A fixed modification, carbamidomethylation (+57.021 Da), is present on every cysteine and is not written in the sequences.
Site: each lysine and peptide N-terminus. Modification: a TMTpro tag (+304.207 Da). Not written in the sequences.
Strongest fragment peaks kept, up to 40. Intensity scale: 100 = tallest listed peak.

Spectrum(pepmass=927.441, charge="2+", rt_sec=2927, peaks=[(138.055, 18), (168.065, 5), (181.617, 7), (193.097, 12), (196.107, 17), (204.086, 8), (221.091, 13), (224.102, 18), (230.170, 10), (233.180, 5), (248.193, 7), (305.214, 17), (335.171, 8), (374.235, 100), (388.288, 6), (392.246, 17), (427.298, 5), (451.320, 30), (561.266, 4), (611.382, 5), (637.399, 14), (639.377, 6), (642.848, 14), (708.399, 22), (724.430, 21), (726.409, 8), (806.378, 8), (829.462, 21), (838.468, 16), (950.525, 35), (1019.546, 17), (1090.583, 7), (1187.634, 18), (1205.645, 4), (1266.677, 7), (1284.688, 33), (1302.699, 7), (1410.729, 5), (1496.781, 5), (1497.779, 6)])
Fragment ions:
mz,ion
451.32,y1
637.40,y2
724.43,y3
950.53,y5
1019.55,y6-H3PO4
1090.58,y7-H3PO4
1187.63,y8-H3PO4
1284.69,y9-H3PO4
642.85,y9-H3PO4 2+
639.38,b4-H3PO4
806.38,b5-H3PO4
305.21,whole tag
Peptide matches:
  S[Phospho]PPAS[Phospho]PESWK 99%
Modifications: phosphorylation on S1 and phosphorylation on S5; Chemical formula: C65[13C]14H124N14[15N]4O28P2; Explained intensity: 37%; Backbone bonds with an ion: 4 of 9; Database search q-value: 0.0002; From protein: Chromosome alignment-maintaining phosphoprotein 1 (CHAMP1, Q96JM3); Organism: Homo sapiens; Precursor neutral mass: 1852.867 Da

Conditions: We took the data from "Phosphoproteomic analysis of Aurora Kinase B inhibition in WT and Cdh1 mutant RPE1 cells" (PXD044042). Species sampled: Homo sapiens. Sample details: strain: RPE1; material: cells; tmt mix: wild type and Cdh1 mutant, barasertib and untreated. Proteolysis was carried out with trypsin. Which instrument and fragmentation? Orbitrap Eclipse and HCD.